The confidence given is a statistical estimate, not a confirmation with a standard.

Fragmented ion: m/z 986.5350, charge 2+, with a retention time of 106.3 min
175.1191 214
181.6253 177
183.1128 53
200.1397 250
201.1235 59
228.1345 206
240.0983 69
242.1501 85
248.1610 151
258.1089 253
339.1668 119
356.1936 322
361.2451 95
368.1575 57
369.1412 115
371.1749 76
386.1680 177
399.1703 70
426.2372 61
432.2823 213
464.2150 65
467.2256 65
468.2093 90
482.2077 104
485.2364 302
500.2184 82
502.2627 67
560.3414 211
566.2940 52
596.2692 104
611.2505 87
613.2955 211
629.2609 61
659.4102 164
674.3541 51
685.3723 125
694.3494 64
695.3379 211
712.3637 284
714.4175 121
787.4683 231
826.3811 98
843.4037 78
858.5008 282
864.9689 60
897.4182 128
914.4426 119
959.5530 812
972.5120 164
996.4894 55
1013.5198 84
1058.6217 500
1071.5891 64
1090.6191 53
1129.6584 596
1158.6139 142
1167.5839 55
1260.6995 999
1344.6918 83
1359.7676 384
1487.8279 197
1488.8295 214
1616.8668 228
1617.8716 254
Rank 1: NLQEQVMAVTAQVQALTK
Confidence: 99%
Modified residues: none | Error: +4.8 ppm | Stretches of unproven order: N1-L2, T17-K18
Peak identities:
175.1191 214 n/a
181.6253 177 n/a
183.1128 53 internal VT-H2O
200.1397 250 a2
201.1235 59 internal VT
228.1345 206 b2
240.0983 69 internal QE-H2O
242.1501 85 internal LQ
248.1610 151 y2
258.1089 253 internal QE
339.1668 119 b3-NH3
356.1936 322 b3
361.2451 95 y3
368.1575 57 internal QEQ-H2O
369.1412 115 n/a
371.1749 76 n/a
386.1680 177 internal QEQ
399.1703 70 n/a
426.2372 61 n/a
432.2823 213 y4
464.2150 65 n/a
467.2256 65 b4-H2O
468.2093 90 b4-NH3
482.2077 104 n/a
485.2364 302 b4
500.2184 82 n/a
502.2627 67 n/a
560.3414 211 y5
566.2940 52 n/a
596.2692 104 b5-NH3
611.2505 87 n/a
613.2955 211 b5
629.2609 61 n/a
659.4102 164 y6
674.3541 51 n/a
685.3723 125 n/a
694.3494 64 b6-H2O
695.3379 211 b6-NH3
712.3637 284 b6
714.4175 121 n/a
787.4683 231 y7
826.3811 98 b7-NH3
843.4037 78 b7
858.5008 282 y8
864.9689 60 n/a
897.4182 128 b8-NH3
914.4426 119 b8
959.5530 812 y9
972.5120 164 n/a
996.4894 55 b9-NH3
1013.5198 84 n/a
1058.6217 500 y10
1071.5891 64 n/a
1090.6191 53 n/a
1129.6584 596 y11
1158.6139 142 n/a
1167.5839 55 b11-H2O
1260.6995 999 y12
1344.6918 83 n/a
1359.7676 384 y13
1487.8279 197 y14
1488.8295 214 y14 13C
1616.8668 228 y15
1617.8716 254 y15 13C

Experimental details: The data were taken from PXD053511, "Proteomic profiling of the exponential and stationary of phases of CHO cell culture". The biological material was derived from Cricetulus griseus. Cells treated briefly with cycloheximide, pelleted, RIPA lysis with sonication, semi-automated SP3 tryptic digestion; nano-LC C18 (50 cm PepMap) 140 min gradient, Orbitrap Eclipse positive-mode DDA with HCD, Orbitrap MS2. Conditions of this sample: strain: CHO-K1GS (non-antibody producing); material: cell pellet; medium: CD FortiCHO with 4 mM L-glutamine; treatment: cycloheximide before harvest; dose: 100 µg/ml for 5 min; time: 96 h (exponential phase). Enzymatic digestion was performed using trypsin. The peptide ions were fragmented by HCD; the mass spectrometer was Orbitrap Eclipse.